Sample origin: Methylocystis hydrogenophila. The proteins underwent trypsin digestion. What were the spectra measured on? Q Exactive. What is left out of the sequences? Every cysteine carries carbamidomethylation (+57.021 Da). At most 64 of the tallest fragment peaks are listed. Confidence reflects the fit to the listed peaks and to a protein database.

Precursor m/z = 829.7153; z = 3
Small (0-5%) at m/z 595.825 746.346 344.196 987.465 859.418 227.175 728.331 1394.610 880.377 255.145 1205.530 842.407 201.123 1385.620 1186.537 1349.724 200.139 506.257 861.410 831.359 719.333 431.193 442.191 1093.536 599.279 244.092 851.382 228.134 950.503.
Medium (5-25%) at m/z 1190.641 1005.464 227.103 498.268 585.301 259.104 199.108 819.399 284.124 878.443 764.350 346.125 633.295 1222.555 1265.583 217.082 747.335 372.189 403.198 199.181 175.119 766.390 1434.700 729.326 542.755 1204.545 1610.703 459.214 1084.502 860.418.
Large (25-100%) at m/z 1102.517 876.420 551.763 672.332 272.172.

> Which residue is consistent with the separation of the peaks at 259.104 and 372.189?
The match is leucine or isoleucine (L/I): gap 113.085, residue mass 113.084.

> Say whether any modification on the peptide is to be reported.
No modifications to list.

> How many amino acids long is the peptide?
The peptide has 23 residues.

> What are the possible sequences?
SGNLSTGFISEEYPEGFSSPEPR
Probability: 99%
Close rivals: none in contention

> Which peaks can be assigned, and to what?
{"175.12": "y1", "199.11": "int PE-CO", "200.14": "int NL-CO", "201.12": "int LS", "217.08": "int SE", "227.10": "int PE", "228.13": "int NL", "255.15": "y2-NH3", "259.10": "b3", "272.17": "y2", "284.12": "int PEG", "344.20": "a4", "346.13": "int SEE", "372.19": "b4", "431.19": "int PEGF", "442.19": "b5-NH3", "459.21": "b5", "498.27": "y4", "542.76": "y10-H2O++", "551.76": "y10++", "585.30": "y5", "599.28": "b7-H2O", "633.30": "y11++", "672.33": "y6", "746.35": "b8-H2O", "747.34": "b8-NH3", "764.35": "b8", "819.40": "y7", "860.42": "b9-NH3", "876.42": "y8", "987.47": "y9-H2O", "1005.46": "y9", "1084.50": "y10-H2O", "1102.52": "y10", "1204.55": "b12-H2O", "1205.53": "b12-NH3", "1222.56": "b12", "1265.58": "y11", "1385.62": "b13", "1394.61": "y12", "1610.70": "y14"}

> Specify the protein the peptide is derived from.
propionyl-CoA carboxylase (F7D13_03330, A0ABX6EE67, Methylocystis rosea), residues 438 to 460.

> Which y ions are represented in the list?
y1, y2, y4, y5, y6, y7, y8, y9, y10, y11, y12 and y14.

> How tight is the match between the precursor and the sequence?
Calculated m/z: 829.7152; error: +0.1 ppm.